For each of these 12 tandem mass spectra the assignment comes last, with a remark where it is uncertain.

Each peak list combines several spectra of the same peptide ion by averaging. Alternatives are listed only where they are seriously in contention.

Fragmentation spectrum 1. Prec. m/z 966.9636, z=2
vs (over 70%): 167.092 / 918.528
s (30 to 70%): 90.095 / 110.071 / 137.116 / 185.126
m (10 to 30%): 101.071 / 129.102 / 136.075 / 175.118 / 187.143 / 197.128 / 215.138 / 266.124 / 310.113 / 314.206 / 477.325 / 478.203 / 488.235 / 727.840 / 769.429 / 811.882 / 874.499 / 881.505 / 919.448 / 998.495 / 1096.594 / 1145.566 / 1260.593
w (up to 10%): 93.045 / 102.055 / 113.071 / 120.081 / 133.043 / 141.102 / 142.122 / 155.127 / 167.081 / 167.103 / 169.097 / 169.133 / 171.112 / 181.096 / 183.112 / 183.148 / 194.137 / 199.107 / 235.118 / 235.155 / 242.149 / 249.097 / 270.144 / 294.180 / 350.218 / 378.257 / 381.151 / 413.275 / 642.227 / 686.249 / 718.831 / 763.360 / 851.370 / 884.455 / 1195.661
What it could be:
#1 ITPAH(+57.02)DFNDYEVGK(+57.02)R(+57.02) (very low)
#2 ITPAHD(+57.02)FNDYEVGK(+57.02)R(+57.02) (very low)
#3 ITPAHDFND(+57.02)YEVGK(+57.02)R(+57.02) (very low)
#4 ITPAHDFNDYE(+57.02)VGK(+57.02)R(+57.02) (very low)
Annotated peaks (top candidate): {"102.06": "immonium E", "110.07": "immonium H", "120.08": "immonium F", "136.08": "immonium Y", "187.14": "a2", "197.13": "b2-H2O", "215.14": "b2", "294.18": "b3-H2O", "851.37": "b14++"}

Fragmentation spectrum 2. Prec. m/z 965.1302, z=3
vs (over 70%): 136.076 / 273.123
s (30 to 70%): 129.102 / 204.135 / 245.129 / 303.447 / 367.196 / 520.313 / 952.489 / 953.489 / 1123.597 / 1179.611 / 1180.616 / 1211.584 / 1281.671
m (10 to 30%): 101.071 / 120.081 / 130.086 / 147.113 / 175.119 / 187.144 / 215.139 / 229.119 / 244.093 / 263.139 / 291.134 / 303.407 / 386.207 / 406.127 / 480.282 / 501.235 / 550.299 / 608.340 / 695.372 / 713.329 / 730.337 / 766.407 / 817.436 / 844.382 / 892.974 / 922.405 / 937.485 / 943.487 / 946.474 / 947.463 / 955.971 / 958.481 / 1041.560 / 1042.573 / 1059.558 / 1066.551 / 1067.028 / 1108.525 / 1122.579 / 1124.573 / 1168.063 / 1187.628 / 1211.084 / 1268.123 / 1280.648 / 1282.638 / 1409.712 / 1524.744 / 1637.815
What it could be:
#1 FGNMSGQMRTFLDQTGGLWASGALYGK (fairly high)
PTMs: none; Source protein: NAD(P)H dehydrogenase (quinone) (wrbA, P0A8G6); Residues: 80-106
Annotated peaks: {"101.07": "immonium Q", "120.08": "immonium F", "129.10": "y1-H2O", "130.09": "y1-NH3", "136.08": "immonium Y", "147.11": "y1", "204.14": "y2", "273.12": "internal SGQ", "367.20": "y3", "480.28": "y4", "608.34": "y6", "695.37": "y7", "766.41": "y8", "952.49": "y9", "1122.58": "y11", "1179.61": "y12", "1180.62": "y12 isotope", "1280.65": "y13"}

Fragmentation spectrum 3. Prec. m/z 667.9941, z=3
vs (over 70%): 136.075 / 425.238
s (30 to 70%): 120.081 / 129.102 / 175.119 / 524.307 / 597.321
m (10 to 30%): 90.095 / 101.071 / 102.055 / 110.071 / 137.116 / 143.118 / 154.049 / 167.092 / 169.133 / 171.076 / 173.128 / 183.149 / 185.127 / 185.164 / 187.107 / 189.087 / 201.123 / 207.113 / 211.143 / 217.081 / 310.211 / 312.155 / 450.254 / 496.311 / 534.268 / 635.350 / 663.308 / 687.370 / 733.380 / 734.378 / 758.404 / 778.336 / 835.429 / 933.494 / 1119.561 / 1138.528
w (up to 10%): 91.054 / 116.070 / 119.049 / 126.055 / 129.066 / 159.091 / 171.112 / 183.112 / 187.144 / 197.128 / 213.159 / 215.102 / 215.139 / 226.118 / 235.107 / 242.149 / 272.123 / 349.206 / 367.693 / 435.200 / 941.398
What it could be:
#1 SEPIK(+8.01)GDVLNYDEVMER (fairly high)
PTMs: a heavy SILAC label on K5; Source protein: Formate acetyltransferase 1 (pflB, P09373); Residues: 463-479
Annotated peaks: {"102.06": "immonium E", "136.08": "immonium Y", "175.12": "y1", "189.09": "a2", "217.08": "b2", "435.20": "y3", "534.27": "y4", "663.31": "y5", "778.34": "y6", "941.40": "y7"}

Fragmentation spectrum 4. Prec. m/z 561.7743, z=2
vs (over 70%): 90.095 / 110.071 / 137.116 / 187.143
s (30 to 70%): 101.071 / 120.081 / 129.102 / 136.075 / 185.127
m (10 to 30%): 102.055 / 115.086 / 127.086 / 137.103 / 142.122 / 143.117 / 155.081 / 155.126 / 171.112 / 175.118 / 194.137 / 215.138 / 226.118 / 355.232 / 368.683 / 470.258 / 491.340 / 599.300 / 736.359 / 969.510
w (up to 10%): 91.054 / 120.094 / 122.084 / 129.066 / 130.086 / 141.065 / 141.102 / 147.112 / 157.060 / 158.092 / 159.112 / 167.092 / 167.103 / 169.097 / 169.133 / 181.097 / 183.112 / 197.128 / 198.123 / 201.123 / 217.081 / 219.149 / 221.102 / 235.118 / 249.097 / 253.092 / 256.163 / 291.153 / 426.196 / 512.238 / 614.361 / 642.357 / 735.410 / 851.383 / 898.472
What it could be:
#1 VATDHEDVAR(+10.01) (high)
PTMs: a heavy SILAC label on R10; Source protein: 3-deoxy-manno-octulosonate cytidylyltransferase (kdsB, P04951); Residues: 47-56
Annotated peaks: {"102.06": "immonium E", "110.07": "immonium H", "143.12": "a2", "171.11": "b2", "185.13": "y1", "256.16": "y2", "355.23": "y3", "368.68": "y6++", "426.20": "y7++", "470.26": "y4", "512.24": "y9++", "599.30": "y5", "736.36": "y6", "851.38": "y7"}

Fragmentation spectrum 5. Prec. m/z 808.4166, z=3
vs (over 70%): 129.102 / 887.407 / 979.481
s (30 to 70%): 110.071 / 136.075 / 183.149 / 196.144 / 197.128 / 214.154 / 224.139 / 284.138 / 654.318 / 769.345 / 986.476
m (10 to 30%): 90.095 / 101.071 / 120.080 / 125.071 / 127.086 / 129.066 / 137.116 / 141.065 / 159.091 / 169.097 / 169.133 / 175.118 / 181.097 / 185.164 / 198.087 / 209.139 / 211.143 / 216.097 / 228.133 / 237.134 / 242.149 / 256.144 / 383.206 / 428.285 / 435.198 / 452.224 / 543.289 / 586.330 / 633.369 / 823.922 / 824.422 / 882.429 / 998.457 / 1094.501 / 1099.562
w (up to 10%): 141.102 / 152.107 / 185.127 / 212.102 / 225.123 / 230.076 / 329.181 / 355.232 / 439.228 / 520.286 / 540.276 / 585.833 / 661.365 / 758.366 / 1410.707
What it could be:
#1 LVKPWVGGYTGK(+43.01)DPLDNTYTR (medium)
#2 LVK(+43.01)PWVGGYTGKDPLDNTYTR (very low)
Source protein: Periplasmic oligopeptide-binding protein OppA (oppA, P23843); Residues: 516-536
Annotated peaks (top candidate): {"136.08": "immonium Y", "159.09": "immonium W", "175.12": "y1", "185.16": "a2", "211.14": "b4-NH3++", "383.21": "internal PWV", "439.23": "y3", "540.28": "y4", "654.32": "y5", "769.35": "y6", "882.43": "y7", "979.48": "y8", "1094.50": "y9"}

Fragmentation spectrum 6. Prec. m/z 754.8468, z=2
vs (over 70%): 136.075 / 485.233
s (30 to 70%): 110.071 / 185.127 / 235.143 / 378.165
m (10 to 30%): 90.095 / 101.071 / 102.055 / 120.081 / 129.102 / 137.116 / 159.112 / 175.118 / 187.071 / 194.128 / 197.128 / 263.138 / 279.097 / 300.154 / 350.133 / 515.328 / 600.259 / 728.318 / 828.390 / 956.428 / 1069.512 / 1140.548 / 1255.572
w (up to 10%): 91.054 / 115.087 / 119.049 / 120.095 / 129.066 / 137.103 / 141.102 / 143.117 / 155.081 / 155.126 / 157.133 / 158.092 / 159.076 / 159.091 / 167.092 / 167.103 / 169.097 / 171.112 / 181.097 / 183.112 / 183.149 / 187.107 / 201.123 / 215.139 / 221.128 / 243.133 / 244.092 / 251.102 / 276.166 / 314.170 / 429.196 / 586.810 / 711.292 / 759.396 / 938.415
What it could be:
#1 VYDALEVQN(+0.98)GNER(+0.98) (very low)
#2 VYDALEVQ(+0.98)N(+0.98)GNER (very low)
#3 VYDALEVQ(+0.98)NGNER(+0.98) (very low)
Annotated peaks (top candidate): {"101.07": "immonium Q", "102.06": "immonium E", "136.08": "immonium Y", "158.09": "y1-H2O", "159.08": "y1-NH3", "235.14": "a2", "263.14": "b2", "378.17": "b3"}

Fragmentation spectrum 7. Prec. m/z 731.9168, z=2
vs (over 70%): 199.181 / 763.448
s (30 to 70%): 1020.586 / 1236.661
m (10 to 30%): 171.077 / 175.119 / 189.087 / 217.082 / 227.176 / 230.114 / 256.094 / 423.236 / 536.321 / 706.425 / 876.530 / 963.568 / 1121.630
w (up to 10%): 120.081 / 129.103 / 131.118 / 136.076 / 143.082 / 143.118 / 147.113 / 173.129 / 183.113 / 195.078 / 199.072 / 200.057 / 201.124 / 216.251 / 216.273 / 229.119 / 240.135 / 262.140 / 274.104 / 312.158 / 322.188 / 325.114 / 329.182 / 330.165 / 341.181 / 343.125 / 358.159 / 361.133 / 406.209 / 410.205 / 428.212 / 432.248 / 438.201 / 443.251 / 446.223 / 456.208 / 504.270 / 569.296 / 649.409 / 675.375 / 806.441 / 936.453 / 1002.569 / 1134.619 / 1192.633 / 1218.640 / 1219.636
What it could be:
#1 LLN(+0.98)TGSLGGILTFR (high)
PTMs: deamidation on N3; Source protein: Flagellar hook-associated protein 1 (flgK, P33235); Residues: 274-287
Annotated peaks: {"120.08": "immonium F", "173.13": "internal SL-CO", "175.12": "y1", "183.11": "internal SL-H2O", "189.09": "internal N(+0.98)T-CO", "199.07": "internal N(+0.98)T-H2O", "199.18": "a2", "201.12": "internal SL", "217.08": "internal N(+0.98)T", "227.18": "b2", "229.12": "internal LN(+0.98)", "256.09": "internal N(+0.98)TG-H2O", "274.10": "internal N(+0.98)TG", "312.16": "internal LN(+0.98)T-H2O", "322.19": "y2", "330.17": "internal LN(+0.98)T", "361.13": "internal N(+0.98)TGS", "406.21": "y3-NH3", "423.24": "y3", "443.25": "b4", "536.32": "y4", "569.30": "b6-H2O", "649.41": "y5", "675.38": "y13++", "706.43": "y6", "763.45": "y7", "876.53": "y8", "963.57": "y9", "1002.57": "y10-H2O", "1020.59": "y10", "1121.63": "y11", "1218.64": "y12-H2O", "1219.64": "y12-NH3", "1236.66": "y12"}

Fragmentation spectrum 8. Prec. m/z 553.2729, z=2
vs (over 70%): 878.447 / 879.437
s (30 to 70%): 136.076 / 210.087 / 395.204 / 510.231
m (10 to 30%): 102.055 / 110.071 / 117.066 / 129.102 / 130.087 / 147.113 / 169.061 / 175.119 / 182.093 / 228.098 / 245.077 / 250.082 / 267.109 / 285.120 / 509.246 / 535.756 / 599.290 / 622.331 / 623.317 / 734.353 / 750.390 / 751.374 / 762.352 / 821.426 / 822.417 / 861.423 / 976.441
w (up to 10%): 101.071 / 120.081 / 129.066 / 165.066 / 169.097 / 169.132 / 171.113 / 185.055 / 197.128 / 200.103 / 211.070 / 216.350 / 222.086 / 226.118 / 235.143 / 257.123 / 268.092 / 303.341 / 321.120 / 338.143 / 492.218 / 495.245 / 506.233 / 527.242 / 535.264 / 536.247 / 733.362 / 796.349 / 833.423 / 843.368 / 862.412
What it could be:
#1 (+42.01)-GQGAQLNGYR (high)
PTMs: acetylation on the N-terminus; Source protein: Nus factor SuhB (suhB, P0ADG4); Residues: 130-139
Annotated peaks: {"101.07": "immonium Q", "129.07": "internal GA", "136.08": "immonium Y", "175.12": "y1", "200.10": "a2", "210.09": "b2-H2O", "211.07": "b2-NH3", "228.10": "b2", "257.12": "a3", "267.11": "b3-H2O", "268.09": "b3-NH3", "285.12": "b3", "338.14": "b4-H2O", "395.20": "y3", "492.22": "y4-NH3", "495.25": "y9-NH3++", "509.25": "y4", "622.33": "y5", "733.36": "y6-NH3", "750.39": "y6", "821.43": "y7", "861.42": "y8-NH3", "862.41": "y8-NH3 isotope", "878.45": "y8"}

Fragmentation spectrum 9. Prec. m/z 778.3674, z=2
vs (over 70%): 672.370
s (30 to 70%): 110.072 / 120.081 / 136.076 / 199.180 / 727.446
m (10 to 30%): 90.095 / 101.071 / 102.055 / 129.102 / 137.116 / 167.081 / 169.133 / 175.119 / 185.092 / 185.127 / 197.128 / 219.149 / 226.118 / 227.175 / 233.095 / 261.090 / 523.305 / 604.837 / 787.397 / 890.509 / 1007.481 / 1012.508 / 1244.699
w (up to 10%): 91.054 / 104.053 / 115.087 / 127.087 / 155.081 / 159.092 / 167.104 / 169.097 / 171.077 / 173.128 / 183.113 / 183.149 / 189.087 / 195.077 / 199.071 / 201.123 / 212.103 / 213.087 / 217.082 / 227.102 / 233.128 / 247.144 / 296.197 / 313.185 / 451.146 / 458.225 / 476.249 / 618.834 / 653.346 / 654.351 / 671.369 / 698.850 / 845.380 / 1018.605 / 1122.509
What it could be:
#1 LLSEN(+0.98)GYDPVYGAR(+0.98) (low)
Annotated peaks: {"102.06": "immonium E", "136.08": "immonium Y", "199.18": "a2", "227.18": "b2", "247.14": "y2", "296.20": "b3-H2O"}

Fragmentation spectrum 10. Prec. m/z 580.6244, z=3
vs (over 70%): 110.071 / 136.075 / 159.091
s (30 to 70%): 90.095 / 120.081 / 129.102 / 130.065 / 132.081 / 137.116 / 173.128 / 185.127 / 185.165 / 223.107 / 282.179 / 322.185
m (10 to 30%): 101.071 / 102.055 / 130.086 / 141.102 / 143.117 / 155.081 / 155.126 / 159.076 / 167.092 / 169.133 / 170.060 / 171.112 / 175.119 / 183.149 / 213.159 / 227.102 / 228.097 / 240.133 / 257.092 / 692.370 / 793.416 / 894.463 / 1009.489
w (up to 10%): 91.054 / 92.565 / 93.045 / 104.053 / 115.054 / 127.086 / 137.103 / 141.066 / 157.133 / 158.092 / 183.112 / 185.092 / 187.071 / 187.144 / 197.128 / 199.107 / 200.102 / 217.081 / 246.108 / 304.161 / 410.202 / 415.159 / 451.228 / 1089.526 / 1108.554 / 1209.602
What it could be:
#1 WSGTVTVDTTIQEHR(+10.01) (high)
PTMs: a heavy SILAC label on R15; Source protein: Colicin I receptor (cirA, P17315); Residues: 164-178
Annotated peaks: {"101.07": "immonium Q", "102.06": "immonium E", "110.07": "immonium H", "159.09": "immonium W", "185.13": "y1", "228.10": "internal SGT-H2O", "246.11": "internal SGT", "322.19": "y2", "451.23": "y3", "692.37": "y5", "793.42": "y6", "894.46": "y7", "1009.49": "y8", "1108.55": "y9", "1209.60": "y10"}

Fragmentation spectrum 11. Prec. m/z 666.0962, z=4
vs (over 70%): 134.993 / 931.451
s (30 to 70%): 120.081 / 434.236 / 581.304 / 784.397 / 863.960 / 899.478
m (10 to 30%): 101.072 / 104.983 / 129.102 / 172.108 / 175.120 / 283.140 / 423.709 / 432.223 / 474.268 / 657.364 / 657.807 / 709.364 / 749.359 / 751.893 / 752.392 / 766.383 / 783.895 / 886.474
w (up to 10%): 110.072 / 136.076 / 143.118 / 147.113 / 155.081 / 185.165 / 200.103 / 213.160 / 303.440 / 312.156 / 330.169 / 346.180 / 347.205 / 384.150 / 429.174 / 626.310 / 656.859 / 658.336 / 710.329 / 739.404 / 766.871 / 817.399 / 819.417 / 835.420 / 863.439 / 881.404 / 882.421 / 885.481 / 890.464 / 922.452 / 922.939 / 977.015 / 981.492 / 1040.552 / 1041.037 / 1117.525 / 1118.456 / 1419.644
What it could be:
#1 KLGLTN(+0.98)TTFQTVHGLDAPGQFSTAR (low)
#2 KLGLTNTTFQ(+0.98)TVHGLDAPGQFSTAR (low)
Source protein: D-alanyl-D-alanine carboxypeptidase DacC (dacC, P08506); Residues: 161-185
Annotated peaks (top candidate): {"101.07": "immonium Q", "110.07": "immonium H", "120.08": "immonium F", "175.12": "y1", "283.14": "internal PGQ", "312.16": "internal LTN(+0.98)-H2O", "330.17": "internal LTN(+0.98)", "346.18": "y6-H2O++", "347.21": "y3", "423.71": "y8-NH3++", "432.22": "y8++", "434.24": "y4", "581.30": "y5", "709.36": "y6", "749.36": "y7-NH3", "766.38": "y7", "863.44": "y8", "977.02": "b19++", "1041.04": "b20++"}

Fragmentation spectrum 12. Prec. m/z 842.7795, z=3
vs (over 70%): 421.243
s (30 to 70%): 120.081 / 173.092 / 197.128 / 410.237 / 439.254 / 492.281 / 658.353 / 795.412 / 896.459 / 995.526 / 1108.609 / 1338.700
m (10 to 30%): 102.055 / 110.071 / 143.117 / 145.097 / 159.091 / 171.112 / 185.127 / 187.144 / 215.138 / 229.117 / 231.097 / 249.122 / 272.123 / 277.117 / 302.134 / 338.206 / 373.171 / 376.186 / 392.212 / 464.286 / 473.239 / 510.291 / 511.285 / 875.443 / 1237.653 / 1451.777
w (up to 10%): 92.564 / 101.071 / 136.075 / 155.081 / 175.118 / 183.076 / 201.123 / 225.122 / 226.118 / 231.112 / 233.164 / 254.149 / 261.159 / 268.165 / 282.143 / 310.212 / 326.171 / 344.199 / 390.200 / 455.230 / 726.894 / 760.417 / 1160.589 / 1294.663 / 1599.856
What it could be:
#1 QILTAEAVEFLTELVTHFTPQR(-17.03) (low)
Annotated peaks: {"101.07": "a1", "102.06": "immonium E", "110.07": "immonium H", "120.08": "immonium F", "225.12": "b2-NH3", "338.21": "b3-NH3", "376.19": "y6-NH3++", "439.25": "b4-NH3", "510.29": "b5-NH3", "1294.66": "y11-NH3"}

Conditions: Material from Escherichia coli was analysed. These are HCD spectra.